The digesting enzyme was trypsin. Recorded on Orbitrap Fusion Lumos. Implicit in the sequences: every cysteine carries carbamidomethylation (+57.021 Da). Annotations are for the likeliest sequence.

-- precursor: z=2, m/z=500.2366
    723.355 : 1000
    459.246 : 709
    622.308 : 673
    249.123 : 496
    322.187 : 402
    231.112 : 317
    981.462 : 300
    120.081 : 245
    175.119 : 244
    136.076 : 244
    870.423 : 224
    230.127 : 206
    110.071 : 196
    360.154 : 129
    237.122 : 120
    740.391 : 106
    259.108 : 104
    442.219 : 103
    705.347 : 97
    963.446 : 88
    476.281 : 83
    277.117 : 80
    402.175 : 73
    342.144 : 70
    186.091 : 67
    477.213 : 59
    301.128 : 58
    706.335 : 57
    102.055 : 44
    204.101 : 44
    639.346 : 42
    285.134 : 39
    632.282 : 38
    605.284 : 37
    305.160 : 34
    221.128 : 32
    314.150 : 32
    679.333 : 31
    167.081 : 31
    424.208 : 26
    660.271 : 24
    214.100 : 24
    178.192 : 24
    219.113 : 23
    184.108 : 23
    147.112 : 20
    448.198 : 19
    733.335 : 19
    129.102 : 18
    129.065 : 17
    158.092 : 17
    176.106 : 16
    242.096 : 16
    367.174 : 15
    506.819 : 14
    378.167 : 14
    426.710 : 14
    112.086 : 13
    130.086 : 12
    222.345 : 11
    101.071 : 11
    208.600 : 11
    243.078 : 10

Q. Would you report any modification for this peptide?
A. None to report.

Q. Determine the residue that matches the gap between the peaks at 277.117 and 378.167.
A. The spacing comes out at 101.050. That corresponds to threonine (T), residue mass 101.048.

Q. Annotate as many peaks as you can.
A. 102.055: a1 | 110.071: imm(H) | 112.086: imm(R-NH3) | 120.081: imm(F) | 136.076: imm(Y) | 158.092: y1-NH3 | 175.119: y1 | 249.123: a2 | 259.108: b2-H2O | 277.117: b2 | 285.134: internal HF | 301.128: internal YH | 305.160: y2-NH3 | 322.187: y2 | 360.154: b3-H2O | 378.167: b3 | 402.175: internal TYH | 426.710: y6-H2O++ | 442.219: y3-NH3 | 448.198: internal YHF | 459.246: y3 | 605.284: y4-NH3 | 622.308: y4 | 660.271: b5-H2O | 705.347: y5-H2O | 706.335: y5-NH3 | 723.355: y5 | 870.423: y6

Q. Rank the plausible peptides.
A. EFTYHFR
Reliability: near certain

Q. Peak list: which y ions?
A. y1, y2, y3, y4, y5 and y6.

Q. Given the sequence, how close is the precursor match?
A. Compared with the calculated m/z (500.2378), the error amounts to -2.4 ppm.

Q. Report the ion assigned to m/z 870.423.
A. The m/z 870.423 peak is y6, meaning the last 6 residues (FTYHFR), charge 1+.